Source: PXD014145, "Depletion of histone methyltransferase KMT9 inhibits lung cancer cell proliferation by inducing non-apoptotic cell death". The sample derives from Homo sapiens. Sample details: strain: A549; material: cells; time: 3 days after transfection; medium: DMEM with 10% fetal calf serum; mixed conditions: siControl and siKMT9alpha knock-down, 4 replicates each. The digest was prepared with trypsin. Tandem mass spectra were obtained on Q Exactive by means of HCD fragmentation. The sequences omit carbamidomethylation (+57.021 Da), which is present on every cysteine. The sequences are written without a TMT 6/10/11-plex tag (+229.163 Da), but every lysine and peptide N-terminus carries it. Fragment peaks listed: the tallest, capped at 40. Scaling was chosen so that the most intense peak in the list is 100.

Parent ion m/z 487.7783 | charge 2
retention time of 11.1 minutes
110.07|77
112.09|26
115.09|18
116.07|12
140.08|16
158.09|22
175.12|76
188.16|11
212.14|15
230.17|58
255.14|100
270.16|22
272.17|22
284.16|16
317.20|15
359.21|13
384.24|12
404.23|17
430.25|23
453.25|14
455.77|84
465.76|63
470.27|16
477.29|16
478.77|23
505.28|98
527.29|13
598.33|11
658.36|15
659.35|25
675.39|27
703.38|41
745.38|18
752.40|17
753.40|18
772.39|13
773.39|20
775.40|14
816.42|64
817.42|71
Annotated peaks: 175.12: y1 | 272.17: y2 | 470.27: y4 | 658.36: y6 | 317.20: b1 | 404.23: b2 | 505.28: b3 | 703.38: b5 | 158.09: y1-17 | 255.14: y2-17 | 453.25: y4-17 | 477.29: a3 | 675.39: a5 | 478.77: prec-18^2+ | 112.09: Imm-R-17 | 230.17: intact tag
Best match: SSTPTPR (high, 98%)
Modifications: only the fixed ones | Explained intensity: 47% | Backbone bonds with an ion: 5 of 6 | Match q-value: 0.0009 | From protein: Transducin-like enhancer protein 1 (TLE1, Q04724) | Residues the ladder does not order: P4-T5